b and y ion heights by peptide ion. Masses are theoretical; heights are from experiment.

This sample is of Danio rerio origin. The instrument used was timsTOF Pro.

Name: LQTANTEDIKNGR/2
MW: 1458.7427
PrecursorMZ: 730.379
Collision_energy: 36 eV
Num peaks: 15
242.150 67 b2
343.198 96 b3
346.183 20 y3
414.235 96 b4
474.278 69 y4
528.278 16 b5
587.362 53 y5
629.325 24 b6
702.389 85 y6
831.432 100 y7
873.395 64 b8
932.480 60 y8
1046.522 87 y9
1117.560 44 y10
1218.607 49 y11

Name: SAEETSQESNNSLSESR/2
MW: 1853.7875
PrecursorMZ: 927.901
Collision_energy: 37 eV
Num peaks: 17
262.151 41 y2
288.119 57 b3
391.194 76 y3
417.162 100 b4
478.226 59 y4
518.209 55 b5
591.310 52 y5
605.241 23 b6
678.342 43 y6
733.300 60 b7
792.385 73 y7
862.342 33 b8
906.428 34 y8
993.460 45 y9
1122.502 10 y10
1177.460 85 b11
1250.561 12 y11

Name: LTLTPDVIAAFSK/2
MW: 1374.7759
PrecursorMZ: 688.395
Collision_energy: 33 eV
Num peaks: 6
381.213 47 y3
429.271 79 b4
452.250 19 y4
735.440 100 y7
947.520 70 y9
1262.699 40 y12

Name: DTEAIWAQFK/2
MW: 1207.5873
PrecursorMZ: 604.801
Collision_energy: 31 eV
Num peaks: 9
294.181 96 y2
346.124 53 b3
417.162 100 b4
422.240 75 y3
493.277 22 y4
679.356 43 y5
792.440 18 y6
863.477 78 y7
992.520 37 y8

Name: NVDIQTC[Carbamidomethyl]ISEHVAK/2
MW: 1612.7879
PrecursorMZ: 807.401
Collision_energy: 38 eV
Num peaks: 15
317.218 43 y3
329.146 100 b3
442.230 54 b4
454.277 48 y4
570.288 42 b5
583.320 90 y5
670.352 23 y6
671.336 10 b6
783.436 30 y7
831.367 70 b7
943.467 9 y8
944.451 24 b8
1044.514 38 y9
1172.573 52 y10
1400.684 24 y12

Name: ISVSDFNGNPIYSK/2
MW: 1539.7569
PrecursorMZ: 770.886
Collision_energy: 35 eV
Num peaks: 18
300.192 14 b3
387.224 26 b4
397.208 14 y3
502.251 42 b5
510.292 59 y4
607.345 100 y5
649.319 26 b6
721.388 37 y6
763.362 51 b7
778.409 46 y7
892.452 14 y8
934.427 46 b9
1039.521 53 y9
1144.563 25 b11
1154.548 42 y10
1241.580 63 y11
1307.627 31 b12
1340.648 12 y12

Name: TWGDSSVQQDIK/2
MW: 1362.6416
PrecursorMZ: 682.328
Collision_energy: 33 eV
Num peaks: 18
260.197 5 y2
288.134 75 b2
345.156 23 b3
375.224 17 y3
460.183 20 b4
503.282 56 y4
547.215 14 b5
631.341 64 y5
634.247 39 b6
730.409 40 y6
733.315 24 b7
817.441 25 y7
861.374 28 b8
904.473 49 y8
1019.500 18 y9
1076.522 100 y10
1104.459 11 b10
1217.543 5 b11

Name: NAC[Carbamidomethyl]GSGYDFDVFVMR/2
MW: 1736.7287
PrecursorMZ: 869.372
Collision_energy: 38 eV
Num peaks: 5
346.118 40 b3
405.228 87 y3
552.296 100 y4
1028.487 87 y8
1248.572 66 y10

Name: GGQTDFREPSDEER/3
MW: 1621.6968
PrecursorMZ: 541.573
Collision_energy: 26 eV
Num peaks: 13
243.109 33 b3
366.662 66 y6^2
433.204 54 y3
509.233 23 y8^2
548.231 43 y4
582.768 68 y9^2
635.263 9 y5
640.281 100 y10^2
690.805 43 y11^2
732.316 44 y6
754.834 49 y12^2
861.358 10 y7
891.396 49 b8

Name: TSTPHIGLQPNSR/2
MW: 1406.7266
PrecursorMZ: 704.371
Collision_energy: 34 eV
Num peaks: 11
473.247 62 y4
524.246 58 b5
601.305 84 y5
637.330 18 b6
694.352 95 b7
714.389 16 y6
771.411 89 y7
807.436 100 b8
884.495 69 y8
935.495 100 b9
1021.554 55 y9

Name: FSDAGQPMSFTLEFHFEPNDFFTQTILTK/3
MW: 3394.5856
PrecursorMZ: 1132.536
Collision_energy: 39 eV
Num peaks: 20
350.135 14 b3
361.245 25 y3
421.172 61 b4
474.329 35 y4
478.193 55 b5
606.252 96 b6
703.305 12 b7
712.875 61 y12^2
804.483 12 y7
834.345 14 b8
848.377 71 b15^2
986.433 49 b17^2
992.994 100 y16^2
1057.515 31 y17^2
1164.581 61 y19^2
1213.646 40 y10
1238.115 26 y20^2
1281.631 27 y21^2
1395.678 34 y23^2
1488.218 29 y25^2

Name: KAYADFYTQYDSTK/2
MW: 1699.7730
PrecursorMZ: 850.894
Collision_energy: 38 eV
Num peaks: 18
335.193 93 y3
363.203 56 b3
434.240 36 b4
450.219 41 y4
549.267 78 b5
613.283 45 y5
696.335 33 b6
741.341 11 y6
842.389 100 y7
859.398 29 b7
960.446 11 b8
1005.452 29 y8
1088.505 20 b9
1152.521 56 y9
1267.548 23 y10
1338.585 10 y11
1366.595 13 b11
1453.627 33 b12

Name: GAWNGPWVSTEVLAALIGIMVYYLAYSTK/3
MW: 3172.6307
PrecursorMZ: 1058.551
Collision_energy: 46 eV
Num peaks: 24
248.160 22 y2
315.145 49 b3
335.193 68 y3
429.188 54 b4
486.210 39 b5
498.256 100 y4
569.293 46 y5
583.262 10 b6
619.810 53 y10^2
682.377 63 y6
761.405 45 y13^2
769.342 25 b7
845.440 67 y7
868.410 42 b8
955.442 72 b9
1008.504 86 y8
1107.572 60 y9
1185.532 23 b11
1238.613 9 y10
1284.601 10 b12
1351.697 32 y11
1397.685 46 b13
1408.718 38 y12
1468.722 43 b14